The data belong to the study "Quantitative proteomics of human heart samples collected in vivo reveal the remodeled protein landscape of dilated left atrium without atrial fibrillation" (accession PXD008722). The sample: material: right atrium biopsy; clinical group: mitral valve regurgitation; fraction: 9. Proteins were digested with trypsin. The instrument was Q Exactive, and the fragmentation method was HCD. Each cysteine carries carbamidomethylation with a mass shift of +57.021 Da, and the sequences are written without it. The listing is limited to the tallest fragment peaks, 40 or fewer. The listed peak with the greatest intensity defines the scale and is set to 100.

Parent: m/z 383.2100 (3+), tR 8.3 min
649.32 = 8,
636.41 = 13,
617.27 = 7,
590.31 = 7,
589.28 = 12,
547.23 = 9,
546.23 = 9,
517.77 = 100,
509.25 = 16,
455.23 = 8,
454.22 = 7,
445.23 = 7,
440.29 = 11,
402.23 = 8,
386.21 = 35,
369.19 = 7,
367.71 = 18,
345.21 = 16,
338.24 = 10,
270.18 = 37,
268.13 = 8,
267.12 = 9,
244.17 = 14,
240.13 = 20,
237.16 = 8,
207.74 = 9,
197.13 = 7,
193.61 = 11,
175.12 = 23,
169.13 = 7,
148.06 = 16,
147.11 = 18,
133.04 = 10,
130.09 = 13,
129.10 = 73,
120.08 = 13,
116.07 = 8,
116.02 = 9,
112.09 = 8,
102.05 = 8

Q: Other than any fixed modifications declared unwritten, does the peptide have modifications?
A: The answer is no.

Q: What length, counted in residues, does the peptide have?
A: Residues: 9.

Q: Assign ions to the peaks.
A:
- R-NH3 immonium, 112.09
- F immonium, 120.08
- C(cam) immonium, 133.04
- y1, 175.12
- y3²⁺, 193.61
- y3-NH3, 369.19
- y3, 386.21
- a3, 402.23
- CRK internal, 445.23
- y8-NH3²⁺, 509.25
- y8²⁺, 517.77
- y5, 590.31

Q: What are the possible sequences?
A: ICRKGFPNR [very strong, 98%]

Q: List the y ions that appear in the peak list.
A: y1, y3, y5 and y8.

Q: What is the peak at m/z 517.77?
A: m/z 517.77 is identified as y8²⁺, representing the last 8 residues (CRKGFPNR), charge 2+.